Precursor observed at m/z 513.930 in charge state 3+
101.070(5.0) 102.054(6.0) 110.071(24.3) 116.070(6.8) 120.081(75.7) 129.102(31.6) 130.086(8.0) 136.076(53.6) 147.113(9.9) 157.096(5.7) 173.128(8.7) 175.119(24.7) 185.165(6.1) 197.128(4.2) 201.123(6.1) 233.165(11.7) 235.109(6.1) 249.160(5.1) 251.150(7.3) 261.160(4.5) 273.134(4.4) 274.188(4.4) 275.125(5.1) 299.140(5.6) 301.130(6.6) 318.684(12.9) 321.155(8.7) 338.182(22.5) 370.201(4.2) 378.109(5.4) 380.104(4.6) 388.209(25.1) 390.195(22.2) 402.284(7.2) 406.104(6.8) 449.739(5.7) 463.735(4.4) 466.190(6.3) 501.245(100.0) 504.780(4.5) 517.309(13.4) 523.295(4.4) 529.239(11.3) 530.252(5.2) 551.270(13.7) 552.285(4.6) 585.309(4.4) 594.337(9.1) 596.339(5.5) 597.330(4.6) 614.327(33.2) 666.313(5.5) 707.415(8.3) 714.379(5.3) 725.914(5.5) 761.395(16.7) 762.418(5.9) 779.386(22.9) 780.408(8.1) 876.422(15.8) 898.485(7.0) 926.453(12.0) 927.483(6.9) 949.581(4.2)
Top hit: LHHYLDFIYYR [confident]
Modifications: none | Formula: C76H102N18O17 | Calculated mass: 1538.7670 Da | Backbone bonds with an ion: 9 of 10 | Order not fixed by the main ion series: L1-H2
Peak labels: 175.12 = y_1+ +R | 338.18 = y_2+ +Y | 501.25 = y_3+ +Y | 614.33 = y_4+ +I | 761.40 = y_5+ +F | 876.42 = y_6+ +D | 251.15 = b_2+ +LH | 388.21 = b_3+ +H | 551.27 = b_4+ +Y | 779.39 = b_6+ +LD | 390.20 = b_6++ | 926.45 = b_7+ +F | 463.74 = b_7++ | 321.16 = y_2-NH3+ | 370.20 = b_3-H2O+ | 233.17 = int FI-CO | 261.16 = int FI | 273.13 = int HY-CO | 275.13 = int HH | 301.13 = int HY | 529.24 = int HYLD | 110.07 = H immonium | 120.08 = F immonium | 136.08 = Y immonium

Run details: Origin (species): Homo sapiens. Peptides were produced with trypsin as the protease. Fragmentation was done with HCD.